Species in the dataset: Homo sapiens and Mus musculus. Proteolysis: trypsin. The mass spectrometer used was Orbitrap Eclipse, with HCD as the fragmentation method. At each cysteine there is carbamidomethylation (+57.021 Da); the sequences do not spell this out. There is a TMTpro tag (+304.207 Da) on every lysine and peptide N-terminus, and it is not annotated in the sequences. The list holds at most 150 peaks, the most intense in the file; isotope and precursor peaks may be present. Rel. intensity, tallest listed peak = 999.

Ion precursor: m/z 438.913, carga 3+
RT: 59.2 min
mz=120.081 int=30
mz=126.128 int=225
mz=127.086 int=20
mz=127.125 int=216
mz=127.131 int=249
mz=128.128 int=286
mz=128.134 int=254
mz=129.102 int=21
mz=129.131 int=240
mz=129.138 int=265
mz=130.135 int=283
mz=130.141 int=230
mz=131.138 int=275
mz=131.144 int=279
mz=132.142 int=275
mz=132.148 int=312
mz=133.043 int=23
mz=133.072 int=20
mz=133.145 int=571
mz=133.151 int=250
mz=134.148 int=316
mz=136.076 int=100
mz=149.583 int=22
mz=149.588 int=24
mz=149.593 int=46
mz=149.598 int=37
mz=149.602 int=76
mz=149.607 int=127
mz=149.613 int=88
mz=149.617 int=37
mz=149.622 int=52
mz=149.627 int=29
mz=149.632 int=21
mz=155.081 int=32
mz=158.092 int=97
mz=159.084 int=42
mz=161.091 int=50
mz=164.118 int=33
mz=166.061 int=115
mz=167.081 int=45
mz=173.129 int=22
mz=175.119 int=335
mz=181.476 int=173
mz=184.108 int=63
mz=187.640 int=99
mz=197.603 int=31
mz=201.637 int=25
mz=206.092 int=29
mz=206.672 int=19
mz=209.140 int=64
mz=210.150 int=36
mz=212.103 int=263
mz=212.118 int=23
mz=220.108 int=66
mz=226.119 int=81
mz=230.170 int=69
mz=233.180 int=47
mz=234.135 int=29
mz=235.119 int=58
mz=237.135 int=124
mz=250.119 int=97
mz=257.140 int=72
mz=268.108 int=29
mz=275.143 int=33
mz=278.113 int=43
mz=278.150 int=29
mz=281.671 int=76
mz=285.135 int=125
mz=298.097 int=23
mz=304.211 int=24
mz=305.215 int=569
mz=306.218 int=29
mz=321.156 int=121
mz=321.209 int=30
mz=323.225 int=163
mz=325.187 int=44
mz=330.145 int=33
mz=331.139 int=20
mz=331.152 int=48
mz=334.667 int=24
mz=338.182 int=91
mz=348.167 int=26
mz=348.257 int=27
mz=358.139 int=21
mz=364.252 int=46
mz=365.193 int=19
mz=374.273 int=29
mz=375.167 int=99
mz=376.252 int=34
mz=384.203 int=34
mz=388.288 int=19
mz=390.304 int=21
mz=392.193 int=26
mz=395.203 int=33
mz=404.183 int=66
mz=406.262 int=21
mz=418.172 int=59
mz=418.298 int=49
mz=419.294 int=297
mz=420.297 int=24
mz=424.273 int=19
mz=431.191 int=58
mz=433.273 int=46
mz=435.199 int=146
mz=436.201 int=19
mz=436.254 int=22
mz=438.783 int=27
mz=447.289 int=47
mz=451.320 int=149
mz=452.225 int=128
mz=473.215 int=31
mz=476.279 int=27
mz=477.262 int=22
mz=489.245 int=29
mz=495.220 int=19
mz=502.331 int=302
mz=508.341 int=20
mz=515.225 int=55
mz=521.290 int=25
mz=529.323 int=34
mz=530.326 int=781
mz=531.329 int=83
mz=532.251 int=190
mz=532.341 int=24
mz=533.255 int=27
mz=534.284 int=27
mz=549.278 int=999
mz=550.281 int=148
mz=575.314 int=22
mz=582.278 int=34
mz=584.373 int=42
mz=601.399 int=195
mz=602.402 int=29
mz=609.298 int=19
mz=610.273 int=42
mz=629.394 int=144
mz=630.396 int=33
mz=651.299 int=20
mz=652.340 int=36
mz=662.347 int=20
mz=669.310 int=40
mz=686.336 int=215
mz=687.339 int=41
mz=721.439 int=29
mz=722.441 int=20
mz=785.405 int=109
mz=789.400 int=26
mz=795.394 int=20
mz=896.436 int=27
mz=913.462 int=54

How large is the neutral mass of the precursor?
Subtract 1.00728 from the m/z and multiply the result by 3: 1313.717 Da.

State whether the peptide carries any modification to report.
No reportable modification.

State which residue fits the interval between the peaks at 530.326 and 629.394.
The peaks are 99.068 apart, matching valine (V) with residue mass 99.068.

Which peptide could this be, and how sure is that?
  PQVHPNYR	confident

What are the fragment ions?
175.12 = y1 | 338.18 = y2 | 452.23 = y3 | 549.28 = y4 | 275.14 = y4^2 | 686.34 = y5 | 785.41 = y6 | 913.46 = y7 | 530.33 = b2 | 629.39 = b3 | 158.09 = y1-17 | 321.16 = y2-17 | 435.20 = y3-17 | 532.25 = y4-17 | 669.31 = y5-17 | 896.44 = y7-17 | 374.27 = a1 | 502.33 = a2 | 601.40 = a3 | 184.11 = internal PN-28 | 209.14 = internal VH-28 | 212.10 = internal PN | 235.12 = internal HP | 237.14 = internal VH | 250.12 = internal NY-28 | 278.11 = internal NY | 365.19 = internal QVH | 375.17 = internal PNY | 136.08 = Y immonium | 305.22 = whole tag | 126.13 = reporter | 127.13 = reporter | 127.13 = reporter | 128.13 = reporter | 128.13 = reporter | 129.13 = reporter | 129.14 = reporter | 130.14 = reporter | 130.14 = reporter | 131.14 = reporter | 131.14 = reporter | 132.14 = reporter | 132.15 = reporter | 133.15 = reporter | 133.15 = reporter | 134.15 = reporter | 306.22 = whole tag+i | 436.20 = y3-17+i | 531.33 = b2+i | 533.26 = y4-17+i | 550.28 = y4+i | 602.40 = a3+i | 630.40 = b3+i | 687.34 = y5+i

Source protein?
V-type proton ATPase subunit G 2 (ATP6V1G2, O95670, Homo sapiens), residues 108 to 115; number of other genes with the same peptide: 1.